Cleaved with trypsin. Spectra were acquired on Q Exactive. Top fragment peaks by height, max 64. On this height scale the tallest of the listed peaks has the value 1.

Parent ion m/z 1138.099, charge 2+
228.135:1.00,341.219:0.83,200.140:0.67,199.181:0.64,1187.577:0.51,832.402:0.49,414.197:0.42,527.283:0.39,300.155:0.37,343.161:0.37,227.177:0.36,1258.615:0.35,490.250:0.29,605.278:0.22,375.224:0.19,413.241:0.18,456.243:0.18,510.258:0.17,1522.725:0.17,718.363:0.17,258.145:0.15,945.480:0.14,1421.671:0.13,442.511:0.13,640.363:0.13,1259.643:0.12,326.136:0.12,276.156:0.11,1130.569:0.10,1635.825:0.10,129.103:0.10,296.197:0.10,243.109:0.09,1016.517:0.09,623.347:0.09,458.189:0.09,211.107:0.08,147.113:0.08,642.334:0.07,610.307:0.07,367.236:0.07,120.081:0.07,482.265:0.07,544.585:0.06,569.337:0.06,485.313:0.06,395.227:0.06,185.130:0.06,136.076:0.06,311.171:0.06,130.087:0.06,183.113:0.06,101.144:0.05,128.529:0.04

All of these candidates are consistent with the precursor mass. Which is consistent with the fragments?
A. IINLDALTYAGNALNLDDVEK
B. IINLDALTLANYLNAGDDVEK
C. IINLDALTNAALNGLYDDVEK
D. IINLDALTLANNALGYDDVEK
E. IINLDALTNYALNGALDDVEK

The answer is A, IINLDALTYAGNALNLDDVEK.

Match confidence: 0.99
Interpreted peaks: y1-18 (129.10); y1-17 (130.09); imm Y (136.08); y1 (147.11); internal-AL (185.13); a2 (199.18); internal-IN-28 (200.14); b2 (227.18); internal-IN (228.14); internal-AGN (243.11); y2-18 (258.15); y2 (276.16); internal-LDA (300.16); b3 (341.22); internal-NLD (343.16); y3 (375.22); internal-LDAL (413.24); internal-NLDA (414.20); internal-INLD (456.24); internal-NLDD (458.19); y4 (490.25); b5 (569.34); y5 (605.28); b6-17 (623.35); b6 (640.36); y6 (718.36); y7 (832.40); y8 (945.48); y9 (1016.52); y10 (1130.57); y11 (1187.58); y12 (1258.62); b12 (1259.64); y13 (1421.67); y14 (1522.73); y15 (1635.83)